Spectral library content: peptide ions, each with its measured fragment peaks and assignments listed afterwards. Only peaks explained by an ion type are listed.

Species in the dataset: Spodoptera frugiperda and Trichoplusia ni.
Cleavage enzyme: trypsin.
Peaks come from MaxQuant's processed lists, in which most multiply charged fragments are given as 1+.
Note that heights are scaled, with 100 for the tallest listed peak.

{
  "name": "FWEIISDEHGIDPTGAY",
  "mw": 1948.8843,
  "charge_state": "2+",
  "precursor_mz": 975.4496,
  "mzs": [110.072,120.081,136.076,159.091,171.113,182.081,199.108,215.139,230.113,238.118,243.133,253.118,256.129,306.160,316.129,327.166,334.155,423.200,429.213,463.198,469.168,508.241,576.282,930.429,1214.548,1261.534,1487.701],
  "intensities": [16,51,17,21,7,30,11,7,6,5,10,7,7,74,22,12,100,17,8,67,6,20,13,7,7,11,5],
  "assignment": ["Imm-H","Imm-F","Imm-Y","Imm-W","GI internal","y1","PT internal","EI-CO internal","TGA internal","PTG-H2O internal","EI internal","y2","PTG internal","a2","WE internal","PTGA internal","b2","HGID internal","WEI internal","b3","SDEH internal","y5","b4","y9","b10","y12","y14"]
}
Chance of being right: 99%